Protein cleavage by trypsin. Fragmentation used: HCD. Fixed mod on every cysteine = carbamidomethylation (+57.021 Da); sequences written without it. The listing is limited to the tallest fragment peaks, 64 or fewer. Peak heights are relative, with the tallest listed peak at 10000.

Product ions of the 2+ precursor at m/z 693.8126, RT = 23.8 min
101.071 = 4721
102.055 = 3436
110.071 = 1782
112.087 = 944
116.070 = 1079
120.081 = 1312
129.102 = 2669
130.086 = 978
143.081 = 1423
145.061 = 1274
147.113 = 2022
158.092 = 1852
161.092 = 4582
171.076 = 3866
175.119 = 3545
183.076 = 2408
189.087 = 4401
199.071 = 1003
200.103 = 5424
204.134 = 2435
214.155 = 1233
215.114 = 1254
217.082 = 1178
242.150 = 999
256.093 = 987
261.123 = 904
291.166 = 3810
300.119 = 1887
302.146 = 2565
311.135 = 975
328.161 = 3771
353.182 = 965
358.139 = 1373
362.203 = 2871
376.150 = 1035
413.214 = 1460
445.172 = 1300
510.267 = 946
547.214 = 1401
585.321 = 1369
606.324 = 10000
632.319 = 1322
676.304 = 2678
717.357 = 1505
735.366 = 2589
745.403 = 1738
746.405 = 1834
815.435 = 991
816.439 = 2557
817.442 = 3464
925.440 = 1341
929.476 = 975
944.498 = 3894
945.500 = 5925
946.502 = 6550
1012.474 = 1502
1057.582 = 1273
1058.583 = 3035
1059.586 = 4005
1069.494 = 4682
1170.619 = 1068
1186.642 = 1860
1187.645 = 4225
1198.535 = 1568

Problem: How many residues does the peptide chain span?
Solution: 13 residues long.

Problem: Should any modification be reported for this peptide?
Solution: Yes. To be listed: oxidation to kynurenine on W6.

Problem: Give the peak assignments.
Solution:
ion	m/z
y1	147.113
y2	204.134
y3	291.166
y4	362.203
y6	606.324
y7	735.366
y8	925.440
y9	1012.474
y10	1069.494
y11	1198.535
b2	189.087
y1-H2O	129.102
y1-NH3	130.086
y7-H2O	717.357
b2-H2O	171.076
b3-H2O	300.119
a2	161.092
immonium E	102.055
immonium F	120.081

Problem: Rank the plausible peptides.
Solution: {"TSEGSW[Trp->Kynurenin]EPFASGK": 0.90}

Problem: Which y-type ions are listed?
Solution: y1, y2, y3, y4, y6, y7, y8, y9, y10 and y11.